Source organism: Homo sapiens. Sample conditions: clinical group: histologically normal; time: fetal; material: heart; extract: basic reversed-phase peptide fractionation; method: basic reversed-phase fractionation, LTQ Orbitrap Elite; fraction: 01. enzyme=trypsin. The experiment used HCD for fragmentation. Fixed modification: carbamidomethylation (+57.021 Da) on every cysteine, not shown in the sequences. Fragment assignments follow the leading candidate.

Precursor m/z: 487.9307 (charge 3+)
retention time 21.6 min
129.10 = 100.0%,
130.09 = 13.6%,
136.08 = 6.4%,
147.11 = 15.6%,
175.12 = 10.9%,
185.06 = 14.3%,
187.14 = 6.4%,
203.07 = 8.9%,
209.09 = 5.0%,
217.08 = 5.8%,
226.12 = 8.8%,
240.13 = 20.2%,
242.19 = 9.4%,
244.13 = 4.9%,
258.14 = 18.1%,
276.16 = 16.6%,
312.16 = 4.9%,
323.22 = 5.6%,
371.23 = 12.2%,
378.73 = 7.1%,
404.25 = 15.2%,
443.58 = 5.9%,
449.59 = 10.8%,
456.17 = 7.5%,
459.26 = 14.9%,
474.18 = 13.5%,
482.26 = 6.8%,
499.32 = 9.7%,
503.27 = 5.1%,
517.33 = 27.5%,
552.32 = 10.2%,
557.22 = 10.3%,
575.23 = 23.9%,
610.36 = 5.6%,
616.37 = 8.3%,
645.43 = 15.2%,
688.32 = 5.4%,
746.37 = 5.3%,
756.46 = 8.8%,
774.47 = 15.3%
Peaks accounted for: 129.10: y1-H2O | 130.09: y1-NH3 | 147.11: y1 | 203.07: a2 | 217.08: internal DT | 242.19: internal KL | 244.13: internal DK | 258.14: y2-H2O | 276.16: y2 | 323.22: y5++ | 371.23: internal IEK | 378.73: y6-H2O++ | 404.25: y3 | 449.59: y11+++ | 456.17: b4-H2O | 474.18: b4 | 482.26: precursor-NH3+++ | 499.32: y4-H2O | 517.33: y4 | 552.32: y9++ | 557.22: b5-H2O | 575.23: b5 | 616.37: y10++ | 645.43: y5 | 688.32: b6 | 756.46: y6-H2O | 774.47: y6
Proposed sequence: DDKDTIEKLKEK, 0.99
Molecular formula: C62H108N16O24 | Explained intensity: 78% | Cleavages seen: 11 of 11